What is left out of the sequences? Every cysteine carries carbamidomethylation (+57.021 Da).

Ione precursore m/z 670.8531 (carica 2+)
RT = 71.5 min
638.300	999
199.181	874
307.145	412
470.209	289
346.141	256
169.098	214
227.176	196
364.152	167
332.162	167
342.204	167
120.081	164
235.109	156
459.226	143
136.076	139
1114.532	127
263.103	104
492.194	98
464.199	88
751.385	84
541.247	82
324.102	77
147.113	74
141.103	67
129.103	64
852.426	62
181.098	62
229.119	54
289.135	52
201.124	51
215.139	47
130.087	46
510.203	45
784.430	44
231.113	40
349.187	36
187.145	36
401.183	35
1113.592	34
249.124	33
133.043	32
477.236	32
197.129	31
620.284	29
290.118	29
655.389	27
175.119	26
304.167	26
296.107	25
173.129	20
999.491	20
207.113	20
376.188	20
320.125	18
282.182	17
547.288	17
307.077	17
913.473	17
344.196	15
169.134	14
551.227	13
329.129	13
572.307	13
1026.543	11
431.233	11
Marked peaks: y1 at 147.113, y2 at 307.145, y3 at 470.209, y4 at 541.247, y5 at 638.300, y6 at 751.385, y7 at 852.426, y8 at 999.491, y9 at 1114.532, b2 at 227.176, b3 at 342.204, y1-H2O at 129.103, y1-NH3 at 130.087, y2-H2O at 289.135, y2-NH3 at 290.118, b5-H2O at 572.307, a2 at 199.181, internal-PA-CO at 141.103, internal-PA at 169.098, internal-TL-CO at 187.145, internal-TL-H2O at 197.129, internal-ID-CO at 201.124, internal-AY-CO at 207.113, internal-TL at 215.139, internal-ID at 229.119, internal-FT-H2O at 231.113, internal-AY at 235.109, internal-FT at 249.124, internal-DF at 263.103, internal-LPA at 282.182, internal-YC-CO at 296.107, internal-YC at 324.102, internal-PAY at 332.162, internal-DFT-H2O at 346.141, internal-DFT at 364.152, internal-IDF at 376.188, internal-IDFT at 477.236, internal-PAYC at 492.194, immonium F at 120.081, immonium C(cam) at 133.043, immonium Y at 136.076
Top candidate: IIDFTLPAYCK - 99%
Modified residues: only the fixed ones | Elemental formula: C63H97N13O17S | Precursor error: +5.2 ppm | Bonds covered: 9 of 10 | From protein: Alkyl hydroperoxide reductase C (HMPREF9195_01666, A0AA87TEP1) | Precursor neutral mass: 1339.692 Da
Likely co-fragmented peptide: LLSLEEALQPAR (2+), giving y1 at 175.119, y6 at 655.389, y7 at 784.430, y8 at 913.473, y10 at 1113.592

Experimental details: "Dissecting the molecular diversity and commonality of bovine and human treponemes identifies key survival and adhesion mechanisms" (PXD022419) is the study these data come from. The sample: organism: Treponema sp. T19; material: cell pellet. For digestion, trypsin was used. Recorded on Q Exactive.